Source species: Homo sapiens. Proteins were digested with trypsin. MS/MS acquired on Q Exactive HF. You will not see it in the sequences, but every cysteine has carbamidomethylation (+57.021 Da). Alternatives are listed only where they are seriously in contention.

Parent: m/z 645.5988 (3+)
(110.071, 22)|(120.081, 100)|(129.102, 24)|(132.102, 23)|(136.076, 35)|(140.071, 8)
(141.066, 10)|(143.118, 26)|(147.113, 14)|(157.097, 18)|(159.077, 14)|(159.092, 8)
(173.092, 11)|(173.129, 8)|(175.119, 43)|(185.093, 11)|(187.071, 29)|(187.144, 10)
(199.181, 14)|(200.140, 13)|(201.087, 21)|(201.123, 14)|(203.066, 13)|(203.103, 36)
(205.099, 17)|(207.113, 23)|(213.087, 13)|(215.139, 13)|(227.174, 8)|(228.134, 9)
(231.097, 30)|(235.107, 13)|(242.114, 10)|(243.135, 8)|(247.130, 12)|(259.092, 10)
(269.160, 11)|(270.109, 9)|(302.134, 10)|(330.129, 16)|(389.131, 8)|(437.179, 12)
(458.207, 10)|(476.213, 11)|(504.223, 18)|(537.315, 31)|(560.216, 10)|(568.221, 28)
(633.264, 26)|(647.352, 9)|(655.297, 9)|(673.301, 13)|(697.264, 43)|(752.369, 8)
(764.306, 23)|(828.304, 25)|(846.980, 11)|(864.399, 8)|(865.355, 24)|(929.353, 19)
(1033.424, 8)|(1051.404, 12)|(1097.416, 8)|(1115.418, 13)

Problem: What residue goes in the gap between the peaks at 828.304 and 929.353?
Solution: Gap 101.049: threonine (T), residue mass 101.048.

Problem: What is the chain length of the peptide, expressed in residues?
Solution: 16 amino acid residues.

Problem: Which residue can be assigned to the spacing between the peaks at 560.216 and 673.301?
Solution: That is a gap of 113.085, so it matches leucine or isoleucine (L/I) (residue mass 113.084).

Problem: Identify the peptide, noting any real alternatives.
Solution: TEAEELFGETMEMM[Oxidation]DR
Estimated probability: 90%
Alternatives: TEAEELFGETMEM[Oxidation]MDR (5%)
Too few site-determining ions to place the modification firmly.

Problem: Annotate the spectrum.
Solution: 175.119 y(1) | 437.179 y(3) | 568.221 y(4) | 697.264 y(5) | 828.304 y(6) | 929.353 y(7) | 1115.418 y(9) | 231.097 b(2) | 302.134 b(3) | 560.216 b(5) | 673.301 b(6) | 504.223 y(4)-CH4SO | 633.264 y(5)-CH4SO | 764.306 y(6)-CH4SO | 865.355 y(7)-CH4SO | 1097.416 y(9)-H2O | 213.087 b(2)-H2O | 655.297 b(6)-H2O | 203.103 a(2) | 330.129 EAE internal | 120.081 immonium F